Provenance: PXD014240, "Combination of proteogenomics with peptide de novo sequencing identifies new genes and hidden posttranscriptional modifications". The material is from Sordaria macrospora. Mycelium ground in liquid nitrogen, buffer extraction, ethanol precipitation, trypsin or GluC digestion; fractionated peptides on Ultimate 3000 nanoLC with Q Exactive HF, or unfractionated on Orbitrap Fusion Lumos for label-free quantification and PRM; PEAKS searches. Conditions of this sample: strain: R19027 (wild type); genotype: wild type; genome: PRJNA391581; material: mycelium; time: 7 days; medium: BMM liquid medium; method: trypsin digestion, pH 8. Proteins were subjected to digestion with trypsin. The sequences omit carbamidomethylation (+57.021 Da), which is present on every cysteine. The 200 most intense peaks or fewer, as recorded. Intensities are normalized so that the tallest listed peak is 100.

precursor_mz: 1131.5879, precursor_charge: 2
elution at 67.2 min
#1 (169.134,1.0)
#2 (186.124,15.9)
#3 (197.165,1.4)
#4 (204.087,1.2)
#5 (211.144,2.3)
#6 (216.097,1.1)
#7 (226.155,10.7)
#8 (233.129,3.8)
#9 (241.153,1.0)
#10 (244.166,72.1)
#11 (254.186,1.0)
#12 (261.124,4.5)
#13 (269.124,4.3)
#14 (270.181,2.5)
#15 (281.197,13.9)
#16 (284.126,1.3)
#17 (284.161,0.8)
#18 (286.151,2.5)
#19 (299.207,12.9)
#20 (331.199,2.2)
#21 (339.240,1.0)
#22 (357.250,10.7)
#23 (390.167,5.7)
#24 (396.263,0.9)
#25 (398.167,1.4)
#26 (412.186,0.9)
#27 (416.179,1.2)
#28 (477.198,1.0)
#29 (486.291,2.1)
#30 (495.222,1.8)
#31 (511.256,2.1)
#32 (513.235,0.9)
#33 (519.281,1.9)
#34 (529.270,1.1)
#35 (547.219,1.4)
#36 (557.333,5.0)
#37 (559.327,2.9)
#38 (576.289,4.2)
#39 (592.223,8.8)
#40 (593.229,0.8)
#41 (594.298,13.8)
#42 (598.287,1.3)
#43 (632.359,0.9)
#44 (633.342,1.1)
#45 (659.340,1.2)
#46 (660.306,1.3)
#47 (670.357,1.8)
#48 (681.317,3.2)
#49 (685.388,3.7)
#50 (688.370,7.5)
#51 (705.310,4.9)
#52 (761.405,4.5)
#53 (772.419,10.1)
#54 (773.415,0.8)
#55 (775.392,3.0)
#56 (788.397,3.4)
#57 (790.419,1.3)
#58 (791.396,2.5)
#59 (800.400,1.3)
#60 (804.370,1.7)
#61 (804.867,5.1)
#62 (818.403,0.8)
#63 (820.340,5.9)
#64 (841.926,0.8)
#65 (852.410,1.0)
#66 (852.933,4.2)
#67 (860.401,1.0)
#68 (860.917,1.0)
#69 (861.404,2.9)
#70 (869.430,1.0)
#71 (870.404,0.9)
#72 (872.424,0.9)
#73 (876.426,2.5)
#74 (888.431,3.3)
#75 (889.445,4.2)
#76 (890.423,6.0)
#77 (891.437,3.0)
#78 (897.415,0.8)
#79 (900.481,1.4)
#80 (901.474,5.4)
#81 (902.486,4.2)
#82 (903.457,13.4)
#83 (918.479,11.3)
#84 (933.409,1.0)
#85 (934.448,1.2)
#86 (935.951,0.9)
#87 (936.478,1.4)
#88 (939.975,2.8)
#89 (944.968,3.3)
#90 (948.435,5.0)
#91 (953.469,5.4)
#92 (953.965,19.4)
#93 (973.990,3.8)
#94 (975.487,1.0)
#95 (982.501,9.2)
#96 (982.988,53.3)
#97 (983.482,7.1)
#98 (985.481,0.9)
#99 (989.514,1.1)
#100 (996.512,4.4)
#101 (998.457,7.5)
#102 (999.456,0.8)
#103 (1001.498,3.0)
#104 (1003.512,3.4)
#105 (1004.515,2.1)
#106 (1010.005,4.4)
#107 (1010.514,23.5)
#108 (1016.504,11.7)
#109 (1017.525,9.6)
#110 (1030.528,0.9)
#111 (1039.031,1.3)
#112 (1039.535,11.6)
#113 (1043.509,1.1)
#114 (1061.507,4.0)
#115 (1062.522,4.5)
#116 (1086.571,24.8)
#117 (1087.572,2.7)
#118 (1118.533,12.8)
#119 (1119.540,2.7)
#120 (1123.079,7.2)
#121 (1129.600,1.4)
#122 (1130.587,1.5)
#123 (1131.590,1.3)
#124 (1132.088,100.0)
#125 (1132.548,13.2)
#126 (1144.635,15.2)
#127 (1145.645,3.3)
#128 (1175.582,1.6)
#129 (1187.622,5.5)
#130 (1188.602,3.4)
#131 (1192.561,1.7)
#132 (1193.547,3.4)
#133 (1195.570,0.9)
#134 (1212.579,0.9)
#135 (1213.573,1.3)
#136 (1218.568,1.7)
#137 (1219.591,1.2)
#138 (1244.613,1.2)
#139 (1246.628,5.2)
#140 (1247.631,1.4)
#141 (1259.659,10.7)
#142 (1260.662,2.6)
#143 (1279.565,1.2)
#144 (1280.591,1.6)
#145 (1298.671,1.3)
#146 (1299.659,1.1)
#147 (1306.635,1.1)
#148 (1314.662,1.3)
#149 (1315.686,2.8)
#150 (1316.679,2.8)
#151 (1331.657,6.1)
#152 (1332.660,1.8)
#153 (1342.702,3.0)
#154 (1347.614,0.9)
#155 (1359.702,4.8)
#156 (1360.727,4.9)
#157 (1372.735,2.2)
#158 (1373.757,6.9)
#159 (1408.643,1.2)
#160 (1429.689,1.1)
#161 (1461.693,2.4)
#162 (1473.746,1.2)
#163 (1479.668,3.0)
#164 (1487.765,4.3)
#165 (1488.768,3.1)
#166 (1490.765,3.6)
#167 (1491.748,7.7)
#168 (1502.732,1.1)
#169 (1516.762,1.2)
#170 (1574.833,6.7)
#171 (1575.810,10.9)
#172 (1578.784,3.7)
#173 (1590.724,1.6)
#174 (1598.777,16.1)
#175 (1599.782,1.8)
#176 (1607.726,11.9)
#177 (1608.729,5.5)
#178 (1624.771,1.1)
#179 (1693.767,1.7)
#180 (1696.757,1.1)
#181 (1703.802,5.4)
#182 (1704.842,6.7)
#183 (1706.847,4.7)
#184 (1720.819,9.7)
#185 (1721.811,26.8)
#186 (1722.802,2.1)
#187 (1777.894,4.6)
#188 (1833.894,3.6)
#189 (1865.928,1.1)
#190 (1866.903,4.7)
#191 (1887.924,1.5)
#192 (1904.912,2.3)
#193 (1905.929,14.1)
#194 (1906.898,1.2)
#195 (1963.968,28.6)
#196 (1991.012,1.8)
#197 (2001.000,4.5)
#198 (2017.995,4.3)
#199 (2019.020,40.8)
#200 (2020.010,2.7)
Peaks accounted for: y(2) = 244.166 | b(19) = 2019.020 | y(18) = 1963.968 | b(2) = 186.124 | y(11) = 1144.635 | b(18) = 1905.929 | b(3)-18 = 281.197 | y(9) = 903.457 | b(3) = 299.207 | b(10) = 1118.533 | y(2)-18 = 226.155 | y(12) = 1259.659 | y(3) = 357.250 | y(8) = 772.419 | y(18)^2 = 982.501 | internal-PYESD = 592.223 | b(6) = 688.370 | prec-17^2 = 1123.079 | y(15) = 1574.833 | b(8) = 890.423 | internal-PYE = 390.167 | b(18)^2 = 953.469 | b(11) = 1246.628 | y(5) = 557.333 | internal-PYESDI = 705.310 | b(12) = 1359.702 | y(17) = 1866.903 | internal-PY = 261.124 | b(19)-18 = 2001.000 | b(19)^2 = 1010.005 | y(14) = 1487.765 | y(18)-17^2 = 973.990 | internal-PY-28 = 233.129 | y(7) = 685.388 | b(13) = 1490.765 | b(9) = 1003.512 | b(18)-17^2 = 944.968 | y(11) M+1 = 1145.645 | y(14) M+1 = 1488.768 | b(7) = 775.392 | b(19)-17^2 = 1001.498 | b(12)-17 = 1342.702 | b(5) = 559.327 | b(10) M+1 = 1119.540 | b(19) M+1 = 2020.010 | y(12) M+1 = 1260.662 | internal-LP = 211.144 | y(13) = 1372.735 | b(9) M+1 = 1004.515 | y(4) = 486.291 | b(6)-18 = 670.357 | a(19) = 1991.012 | b(18)-18 = 1887.924 | b(11) M+1 = 1247.631 | y(19)^2 = 1039.031 | prec^2 = 1131.590 | b(13)-17 = 1473.746 | internal-SGA = 216.097 | internal-PYES = 477.198 | y(3)-18 = 339.240 | b(9)-18 = 985.481 | b(8)-18 = 872.424 | b(4) = 396.263 | y(19)-17^2 = 1030.528 | internal-PYESD M+1 = 593.229
Possible sequences:
1. GKLPYESDIDKLMSGAAEIPK (99%)
Modifications: none
Molecular formula: C100H164N24O33S
Monoisotopic mass: 2261.1613 Da
Precursor mass error: -0.0 ppm
Explained intensity: 41%
Backbone bonds with an ion: 17 of 20
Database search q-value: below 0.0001
Protein: Nitronate monooxygenase domain-containing protein (SMACR_01661, A0A8S9A171)
Order taken from the database: G1-K2, G15-A16, P20-K21